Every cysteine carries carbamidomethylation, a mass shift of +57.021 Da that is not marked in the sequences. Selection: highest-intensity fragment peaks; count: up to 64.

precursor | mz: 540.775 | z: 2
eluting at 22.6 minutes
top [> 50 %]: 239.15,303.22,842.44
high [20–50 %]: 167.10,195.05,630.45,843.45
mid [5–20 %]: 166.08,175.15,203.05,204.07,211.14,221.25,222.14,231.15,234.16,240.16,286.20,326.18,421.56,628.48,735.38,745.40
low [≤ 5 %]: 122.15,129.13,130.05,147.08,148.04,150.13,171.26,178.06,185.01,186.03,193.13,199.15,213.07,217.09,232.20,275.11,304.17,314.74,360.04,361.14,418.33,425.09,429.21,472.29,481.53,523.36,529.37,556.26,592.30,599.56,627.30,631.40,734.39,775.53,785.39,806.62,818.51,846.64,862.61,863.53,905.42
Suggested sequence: THPDLVDQR
Match probability: 0.99
Other possibilities: none in contention
Modifications: none
Theoretical neutral mass: 1079.5360 Da
Matched intensity: 57%
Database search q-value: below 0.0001
Taxon: Mycolicibacterium smegmatis
Residues the ladder does not order: T1-H2, L5-V6
What each peak is: 175.15 y1 | 211.14 a2 | 221.25 b2-H2O | 222.14 b2-NH3 | 239.15 b2 | 286.20 y2-NH3 | 303.22 y2 | 418.33 y3 | 630.45 y5 | 631.40 y5 iso1 | 745.40 y6 | 842.44 y7 | 843.45 y7 iso1

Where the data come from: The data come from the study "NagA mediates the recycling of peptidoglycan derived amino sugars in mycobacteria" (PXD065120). The sample comes from Mycolicibacterium smegmatis. Conditions of this sample: material: whole cells; medium: Middlebrook 7H9; time: mid-exponential phase (OD600 0.8); genotype: wild type. The digesting enzyme was trypsin. Instrument of acquisition: Orbitrap Fusion. Fragments were measured at unit resolution, so match them within 0.5 m/z.